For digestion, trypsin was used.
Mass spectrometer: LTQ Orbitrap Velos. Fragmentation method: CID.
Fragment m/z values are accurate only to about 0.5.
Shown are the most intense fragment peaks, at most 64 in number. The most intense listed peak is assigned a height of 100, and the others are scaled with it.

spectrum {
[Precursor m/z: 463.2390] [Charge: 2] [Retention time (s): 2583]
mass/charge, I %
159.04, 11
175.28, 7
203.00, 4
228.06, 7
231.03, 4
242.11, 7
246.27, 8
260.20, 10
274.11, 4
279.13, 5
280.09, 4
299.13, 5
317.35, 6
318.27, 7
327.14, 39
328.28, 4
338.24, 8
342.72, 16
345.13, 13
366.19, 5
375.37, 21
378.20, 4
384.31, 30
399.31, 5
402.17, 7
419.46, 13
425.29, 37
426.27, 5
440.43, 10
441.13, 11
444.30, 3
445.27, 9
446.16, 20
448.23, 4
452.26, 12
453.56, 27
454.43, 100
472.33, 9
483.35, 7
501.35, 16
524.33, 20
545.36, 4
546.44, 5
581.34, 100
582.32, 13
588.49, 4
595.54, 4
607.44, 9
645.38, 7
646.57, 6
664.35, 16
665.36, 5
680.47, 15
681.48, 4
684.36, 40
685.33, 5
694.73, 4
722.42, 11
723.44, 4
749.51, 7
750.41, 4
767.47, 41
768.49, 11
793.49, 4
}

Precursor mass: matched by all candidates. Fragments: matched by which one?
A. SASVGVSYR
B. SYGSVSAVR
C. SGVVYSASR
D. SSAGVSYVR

Final answer: A, SASVGVSYR. Count the b and y ions that match: 15 for A, 6 for B, 4 for C and 7 for D.

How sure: almost certain
Marked peaks: y1 +R 175.28, y2 +Y 338.24, y3 +S 425.29, y4 +V 524.33, y5 +G 581.34, y6 +V 680.47, y7 +S 767.47, b2 +SA 159.04, b3 +S 246.27, b4 +V 345.13, b5 +G 402.17, b6 +V 501.35, b7 +S 588.49, y7-H2O 749.51, y7-H2O 2+ 375.37, b3-H2O 228.06, b4-H2O 327.14, b6-H2O 483.35, y7 2+ or b5-H2O 384.31, precursor-H2O 2+ 454.43, y3 isotope 426.27, y5 isotope 582.32, y6 isotope 681.48, y7 isotope 768.49